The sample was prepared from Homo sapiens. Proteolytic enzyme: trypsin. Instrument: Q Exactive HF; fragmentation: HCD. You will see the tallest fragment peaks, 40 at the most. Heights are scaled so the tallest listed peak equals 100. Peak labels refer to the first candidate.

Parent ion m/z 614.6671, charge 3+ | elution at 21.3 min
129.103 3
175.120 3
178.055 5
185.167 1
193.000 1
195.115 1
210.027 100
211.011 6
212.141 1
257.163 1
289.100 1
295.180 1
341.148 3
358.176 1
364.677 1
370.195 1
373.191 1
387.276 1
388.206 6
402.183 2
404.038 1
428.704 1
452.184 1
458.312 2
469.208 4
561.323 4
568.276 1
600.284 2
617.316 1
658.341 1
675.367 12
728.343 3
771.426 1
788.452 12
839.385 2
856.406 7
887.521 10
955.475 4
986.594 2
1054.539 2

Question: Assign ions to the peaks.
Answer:
175.120	y1
387.276	y3
458.312	y4
561.323	y5
675.367	y6
788.452	y7
887.521	y8
986.594	y9
388.206	b3
600.284	b5
728.343	b6
364.677	b6^2
856.406	b7
428.704	b7^2
955.475	b8
1054.539	b9
257.163	y2-NH3
658.341	y6-NH3
771.426	y7-NH3
370.195	b3-H2O
839.385	b7-NH3
289.100	int(NCA)
341.148	int(QPD)
402.183	int(INCA)
469.208	int(QPDQ)
568.276	int(PDQQV)

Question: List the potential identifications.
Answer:
1. KMQPDQQVVINCAIVR: 0.90

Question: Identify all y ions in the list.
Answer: y1, y3, y4, y5, y6, y7, y8 and y9.

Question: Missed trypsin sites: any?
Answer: Yes: after K1 (1 in all).